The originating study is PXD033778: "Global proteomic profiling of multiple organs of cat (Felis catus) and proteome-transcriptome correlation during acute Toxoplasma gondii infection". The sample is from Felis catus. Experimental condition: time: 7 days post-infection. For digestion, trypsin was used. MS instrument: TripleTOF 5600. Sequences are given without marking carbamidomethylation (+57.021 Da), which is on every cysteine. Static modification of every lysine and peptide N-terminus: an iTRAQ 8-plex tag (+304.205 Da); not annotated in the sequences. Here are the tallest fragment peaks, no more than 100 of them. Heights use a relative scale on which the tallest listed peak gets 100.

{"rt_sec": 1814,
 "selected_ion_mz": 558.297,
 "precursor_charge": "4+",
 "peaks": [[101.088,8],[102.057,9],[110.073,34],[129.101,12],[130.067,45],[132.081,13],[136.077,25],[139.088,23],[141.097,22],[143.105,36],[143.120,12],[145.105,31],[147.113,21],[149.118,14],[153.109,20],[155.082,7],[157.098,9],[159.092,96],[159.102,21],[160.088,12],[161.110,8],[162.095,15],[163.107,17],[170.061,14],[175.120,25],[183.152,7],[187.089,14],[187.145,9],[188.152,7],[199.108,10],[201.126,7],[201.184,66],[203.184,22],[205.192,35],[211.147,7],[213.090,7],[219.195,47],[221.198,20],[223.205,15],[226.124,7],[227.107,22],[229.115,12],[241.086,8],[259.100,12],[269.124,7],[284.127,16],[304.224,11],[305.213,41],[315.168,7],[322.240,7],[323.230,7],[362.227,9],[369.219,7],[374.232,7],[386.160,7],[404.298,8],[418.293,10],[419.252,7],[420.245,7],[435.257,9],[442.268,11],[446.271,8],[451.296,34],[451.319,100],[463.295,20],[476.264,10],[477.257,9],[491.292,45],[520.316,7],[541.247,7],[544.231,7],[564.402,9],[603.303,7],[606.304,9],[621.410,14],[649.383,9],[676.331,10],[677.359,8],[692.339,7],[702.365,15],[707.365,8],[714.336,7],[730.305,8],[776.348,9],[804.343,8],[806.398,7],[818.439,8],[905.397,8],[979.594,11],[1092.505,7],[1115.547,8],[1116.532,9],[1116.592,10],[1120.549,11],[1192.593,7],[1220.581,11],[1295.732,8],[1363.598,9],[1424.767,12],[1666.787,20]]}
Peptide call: WWEEERYPEGIK (confidence 99%)
Calculated monoisotopic mass: 2229.1680 Da
Intensity explained: 26%
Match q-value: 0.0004
Observed mass: 2229.159 Da
Peak assignments:
y1	451.32
imm(W)	159.09
b1	491.29
whole tag	305.21
imm(Y)	136.08
a1	463.30
b10	1666.79
y9	1424.77
b6	1220.58
y2	564.40
a2	649.38
y8	1295.73
b2	677.36
b7 2+	692.34